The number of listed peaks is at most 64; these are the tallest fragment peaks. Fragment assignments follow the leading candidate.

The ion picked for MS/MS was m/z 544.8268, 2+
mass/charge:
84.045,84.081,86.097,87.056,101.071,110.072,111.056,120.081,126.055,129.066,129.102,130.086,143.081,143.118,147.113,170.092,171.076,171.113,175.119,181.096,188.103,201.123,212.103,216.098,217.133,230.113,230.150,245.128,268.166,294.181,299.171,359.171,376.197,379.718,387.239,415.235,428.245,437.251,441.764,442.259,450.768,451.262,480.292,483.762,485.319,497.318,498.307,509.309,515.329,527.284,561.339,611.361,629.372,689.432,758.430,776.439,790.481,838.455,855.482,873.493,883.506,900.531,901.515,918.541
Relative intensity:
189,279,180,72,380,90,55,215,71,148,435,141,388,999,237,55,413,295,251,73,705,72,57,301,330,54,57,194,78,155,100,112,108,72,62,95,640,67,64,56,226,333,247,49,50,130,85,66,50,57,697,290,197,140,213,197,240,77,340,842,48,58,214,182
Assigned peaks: y1 +K 147.113, y2 +F 294.181, y5 +PGL 561.339, y6 +K 689.432, y7 +T 790.481, y8 +Q 918.541, y9(2+) +V 509.309, b2 +AV 171.113, b3 +Q 299.171, y1-H2O 129.102, y1-NH3 130.086, y8-H2O 900.531, y8-NH3 901.515, y8-H2O(2+) 450.768, y8-NH3(2+) 451.262, a2 143.118, int. PGL 268.166, int. PGLF 415.235, immonium Q-NH3 84.045, immonium K-NH3 84.081, immonium L/I 86.097, immonium Q 101.071, immonium F 120.081
Suggested sequence: AVQTKPGLFK, probability 50%; else AVQTKPGIFK, probability 50%

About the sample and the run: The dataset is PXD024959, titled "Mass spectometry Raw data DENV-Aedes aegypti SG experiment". Organisms in this study: Aedes aegypti and Dengue virus. Peptides were generated by digestion with trypsin.